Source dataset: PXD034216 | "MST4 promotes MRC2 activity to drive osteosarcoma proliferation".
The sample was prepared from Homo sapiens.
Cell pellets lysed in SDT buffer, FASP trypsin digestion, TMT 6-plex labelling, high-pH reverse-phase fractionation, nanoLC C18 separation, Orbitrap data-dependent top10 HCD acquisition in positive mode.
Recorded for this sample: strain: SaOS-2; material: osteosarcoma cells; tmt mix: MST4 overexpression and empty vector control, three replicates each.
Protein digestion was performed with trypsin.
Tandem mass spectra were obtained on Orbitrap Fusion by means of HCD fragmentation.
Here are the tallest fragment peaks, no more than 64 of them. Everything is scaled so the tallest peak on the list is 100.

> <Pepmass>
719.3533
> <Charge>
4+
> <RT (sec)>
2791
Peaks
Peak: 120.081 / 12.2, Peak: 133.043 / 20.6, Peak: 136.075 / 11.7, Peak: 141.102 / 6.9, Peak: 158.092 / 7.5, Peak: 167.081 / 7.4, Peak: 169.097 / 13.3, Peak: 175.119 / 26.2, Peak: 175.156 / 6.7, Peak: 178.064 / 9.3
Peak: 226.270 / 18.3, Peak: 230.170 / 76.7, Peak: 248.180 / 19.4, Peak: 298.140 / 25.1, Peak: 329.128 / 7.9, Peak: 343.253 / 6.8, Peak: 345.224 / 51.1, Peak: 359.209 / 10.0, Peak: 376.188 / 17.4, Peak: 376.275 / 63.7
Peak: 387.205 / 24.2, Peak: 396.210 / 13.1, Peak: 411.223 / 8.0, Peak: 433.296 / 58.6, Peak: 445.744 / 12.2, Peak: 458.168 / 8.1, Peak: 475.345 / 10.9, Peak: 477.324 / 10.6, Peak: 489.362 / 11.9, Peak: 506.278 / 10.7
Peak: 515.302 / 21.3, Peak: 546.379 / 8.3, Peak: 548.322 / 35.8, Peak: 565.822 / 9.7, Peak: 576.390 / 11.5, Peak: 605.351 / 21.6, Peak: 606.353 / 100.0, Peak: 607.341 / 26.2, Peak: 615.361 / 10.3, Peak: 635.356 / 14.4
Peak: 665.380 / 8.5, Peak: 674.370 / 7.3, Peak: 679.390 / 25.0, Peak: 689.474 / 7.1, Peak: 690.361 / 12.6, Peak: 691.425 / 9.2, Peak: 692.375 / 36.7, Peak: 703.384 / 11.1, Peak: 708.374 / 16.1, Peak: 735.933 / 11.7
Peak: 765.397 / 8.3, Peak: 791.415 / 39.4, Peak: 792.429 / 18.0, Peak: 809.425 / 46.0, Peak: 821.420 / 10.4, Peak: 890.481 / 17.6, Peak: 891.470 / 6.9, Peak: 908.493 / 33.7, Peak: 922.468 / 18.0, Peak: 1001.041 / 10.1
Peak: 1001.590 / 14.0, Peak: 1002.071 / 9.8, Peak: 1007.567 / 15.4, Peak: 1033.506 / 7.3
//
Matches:
- (+229.16)-EFTTTVVSC(+57.02)C(+57.02)PAELQTEGSN(+0.98)GK(+229.16) (0.99)
Formula: C115[13C]8H198N28[15N]2O44S2
Theoretical neutral mass: 2873.3829 Da
Precursor error: +0.4 ppm
Matched intensity: 49%
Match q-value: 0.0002
From protein: Alanyl-tRNA editing protein Aarsd1 (AARSD1, Q9BTE6)
Location: 13-34
Species: Homo sapiens
Fragment matches:
- 120.081: F immonium
- 133.043: C(cam) immonium
- 230.170: whole tag
- 298.140: int. PAE
- 329.128: int. C(+57.02)PA
- 359.209: b_1
- 376.275: y_1
- 411.223: int. PAEL
- 433.296: y_2
- 458.168: int. C(+57.02)PAE
- 506.278: b_2
- 548.322: y_3
- 635.356: y_4
- 674.370: y_5-H2O
- 690.361: b_4-H2O
- 692.375: y_5
- 708.374: b_4
- 791.415: b_5-H2O
- 809.425: b_5
- 821.420: y_6
- 890.481: b_6-H2O
- 908.493: b_6
- 922.468: y_7
- 1007.567: b_7
- 1033.506: y_17 2+